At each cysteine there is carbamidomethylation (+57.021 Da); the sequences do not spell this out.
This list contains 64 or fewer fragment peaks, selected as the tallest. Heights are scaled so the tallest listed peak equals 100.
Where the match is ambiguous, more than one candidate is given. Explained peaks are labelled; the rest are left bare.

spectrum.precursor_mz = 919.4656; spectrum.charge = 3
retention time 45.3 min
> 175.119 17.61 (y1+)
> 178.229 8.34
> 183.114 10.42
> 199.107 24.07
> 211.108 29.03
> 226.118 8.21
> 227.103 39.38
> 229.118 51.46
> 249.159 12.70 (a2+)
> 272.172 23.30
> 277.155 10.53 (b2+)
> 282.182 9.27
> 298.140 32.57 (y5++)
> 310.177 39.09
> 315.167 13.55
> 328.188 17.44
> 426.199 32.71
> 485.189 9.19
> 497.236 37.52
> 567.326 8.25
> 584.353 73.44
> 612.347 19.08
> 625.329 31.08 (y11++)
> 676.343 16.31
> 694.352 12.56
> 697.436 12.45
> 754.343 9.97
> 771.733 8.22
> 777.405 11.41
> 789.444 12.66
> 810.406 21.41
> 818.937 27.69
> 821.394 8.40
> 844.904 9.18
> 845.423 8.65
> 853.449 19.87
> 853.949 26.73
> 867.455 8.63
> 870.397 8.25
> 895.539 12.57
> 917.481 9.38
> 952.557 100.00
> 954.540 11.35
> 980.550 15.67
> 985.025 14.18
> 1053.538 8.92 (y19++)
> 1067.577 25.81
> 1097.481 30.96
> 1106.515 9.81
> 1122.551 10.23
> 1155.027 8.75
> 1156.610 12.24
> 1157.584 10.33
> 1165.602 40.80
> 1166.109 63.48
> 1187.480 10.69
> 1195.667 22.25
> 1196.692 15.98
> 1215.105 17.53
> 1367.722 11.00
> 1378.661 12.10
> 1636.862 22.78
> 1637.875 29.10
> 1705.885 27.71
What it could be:
- IYM(ox)VQDIVSTVQNILEEVASFGER, weak
Measured neutral mass: 2755.375 Da

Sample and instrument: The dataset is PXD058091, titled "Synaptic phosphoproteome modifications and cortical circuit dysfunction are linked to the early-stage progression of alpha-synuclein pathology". Taxonomy: Mus musculus. Protein digestion was performed with trypsin. Instrument: Orbitrap Fusion Lumos; fragmentation: HCD.